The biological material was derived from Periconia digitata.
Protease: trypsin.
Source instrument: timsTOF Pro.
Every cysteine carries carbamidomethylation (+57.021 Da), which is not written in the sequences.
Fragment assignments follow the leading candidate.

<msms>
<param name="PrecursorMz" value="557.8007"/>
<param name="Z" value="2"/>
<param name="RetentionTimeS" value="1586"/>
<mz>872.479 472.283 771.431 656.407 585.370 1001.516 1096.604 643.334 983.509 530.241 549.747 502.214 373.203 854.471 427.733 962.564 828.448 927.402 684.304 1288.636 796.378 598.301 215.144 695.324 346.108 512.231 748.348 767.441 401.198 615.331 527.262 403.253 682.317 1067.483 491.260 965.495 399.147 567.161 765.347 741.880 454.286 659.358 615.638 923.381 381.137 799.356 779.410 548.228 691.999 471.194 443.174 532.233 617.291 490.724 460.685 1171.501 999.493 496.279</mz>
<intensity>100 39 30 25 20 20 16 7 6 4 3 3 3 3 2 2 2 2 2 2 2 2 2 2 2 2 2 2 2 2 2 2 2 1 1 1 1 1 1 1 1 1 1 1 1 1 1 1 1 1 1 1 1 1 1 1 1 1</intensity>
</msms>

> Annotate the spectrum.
{"y4": 472.28, "y5": 585.37, "y6": 656.41, "y7": 771.43, "y8": 872.48, "y9": 1001.52, "b5": 530.24, "b6": 643.33, "y8-H2O": 854.47, "y8-H2O 2+": 427.73, "y9-H2O": 983.51, "b5-H2O": 512.23, "a6": 615.33, "int(TDAL)": 401.20}

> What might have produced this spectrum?
LETDALPSIR
Confidence: firm